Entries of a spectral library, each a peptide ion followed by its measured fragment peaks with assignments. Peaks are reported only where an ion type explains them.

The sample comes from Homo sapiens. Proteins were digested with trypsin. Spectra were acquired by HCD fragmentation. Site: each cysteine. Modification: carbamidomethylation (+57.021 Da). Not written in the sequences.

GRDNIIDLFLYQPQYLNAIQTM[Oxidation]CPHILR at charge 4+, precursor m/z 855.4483
1469.741,18 <y(12)+>
1448.759,22 <b(12)+>
1420.763,9 <a(12)+>
1405.744,11 <y(12)-CH4SO+>
1355.697,13 <y(11)+>
1320.700,22 <b(11)+>
1292.703,12 <a(11)+>
1284.659,18 <y(10)+>
1220.661,12 <y(10)-CH4SO+>
1171.575,44 <y(9)+>
1157.636,61 <b(10)+>
1129.641,22 <a(10)+>
1107.577,26 <y(9)-CH4SO+>
1044.555,83 <b(9)+>
1043.516,27 <y(8)+>
1041.527,13 <y(17)-NH3++>
1016.557,15 <a(9)+>
986.004,54 <y(16)++>
979.517,16 <y(8)-CH4SO+>
977.497,8 <y(16)-NH3++>
954.006,18 <y(16)-CH4SO++>
942.468,13 <y(7)+>
897.482,67 <b(8)+>
873.448,11 <y(14)++>
795.432,23 <y(6)+>
784.398,88 <b(7)+>
735.374,9 <y(12)++>
687.349,21 <int. PQYLNA>
669.371,11 <b(6)+>
658.006,12 <y(16)+++ iso1>
657.673,9 <y(16)+++>
635.401,37 <y(5)+>
616.312,10 <int. PQYLN>
556.286,13 <b(5)+>
522.780,15 <b(9)++>
502.268,19 <int. LYQP>
449.245,18 <b(8)++>
401.289,11 <y(3)+>
392.703,13 <b(7)++>
389.183,40 <int. YQP>
299.172,11 <int. LNA>
292.130,31 <int. YQ>
288.204,24 <y(2)+>
277.156,12 <int. LY>
261.161,10 <y(4)-NH3++>
249.161,17 <int. LY-CO>
229.119,11 <int. ID>
226.120,59 <int. QP>
198.125,10 <int. QP-CO>
175.120,25 <y(1)+>
136.076,100 <Y immonium>
120.081,83 <F immonium>
101.072,18 <Q immonium>
Confidence: firm, 99%

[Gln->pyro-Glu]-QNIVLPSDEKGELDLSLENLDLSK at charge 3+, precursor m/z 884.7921
1673.894,2 <y(15)+>
1545.798,10 <y(14)+>
1521.747,6 <b(14)+>
1359.731,6 <y(12)+>
1293.637,4 <b(12)+>
1246.649,9 <y(11)+>
1131.623,11 <y(10)+>
1108.070,22 <y(20)++>
1051.527,94 <y(19)++>
1042.521,10 <y(19)-H2O++>
1018.540,24 <y(9)+>
1002.999,3 <y(18)++>
959.483,4 <y(17)++>
931.509,12 <y(8)+>
901.970,4 <y(16)++>
818.423,20 <y(7)+>
689.383,11 <y(6)+>
575.338,3 <y(5)+>
557.256,8 <int. PSDEK>
551.318,14 <b(5)+>
472.204,2 <int. ENLD>
462.255,9 <y(4)+>
438.234,100 <b(4)+>
429.160,7 <int. PSDE>
410.239,34 <a(4)+>
347.228,10 <y(3)+>
339.166,69 <b(3)+>
311.171,29 <a(3)+>
300.119,3 <int. PSD>
234.145,9 <y(2)+>
226.082,3 <b(2)+>
201.123,4 <int. LS>
Confidence: firm, 99%

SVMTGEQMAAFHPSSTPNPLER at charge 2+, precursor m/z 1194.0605
1654.798,5 <y(15)+>
1523.758,13 <y(14)+>
1452.733,14 <y(13)+>
1381.687,17 <y(12)+>
1290.565,31 <b(12)+>
1234.621,42 <y(11)+>
1185.066,10 <p-H2O++>
1153.517,5 <b(11)+>
1100.997,5 <y(20)++>
1097.560,100 <y(10)+>
1035.494,4 <y(19)++>
1006.429,3 <b(10)+>
984.963,5 <y(18)++>
892.440,5 <y(16)++ iso1>
891.934,4 <y(16)++>
883.428,5 <y(16)-NH3++>
846.347,3 <b(8)-H2O+>
826.442,4 <y(7)+>
733.312,4 <b(7)+>
725.398,22 <y(6)+>
587.254,3 <b(6)-H2O+>
514.301,9 <y(4)+>
497.276,3 <y(4)-NH3+>
416.180,3 <int. TGEQ>
233.095,3 <int. MT>
187.108,4 <b(2)+>
187.072,2 <int. GE>
175.119,20 <y(1)+>
159.114,6 <a(2)+>
158.093,2 <y(1)-NH3+>
Confidence: firm, 99%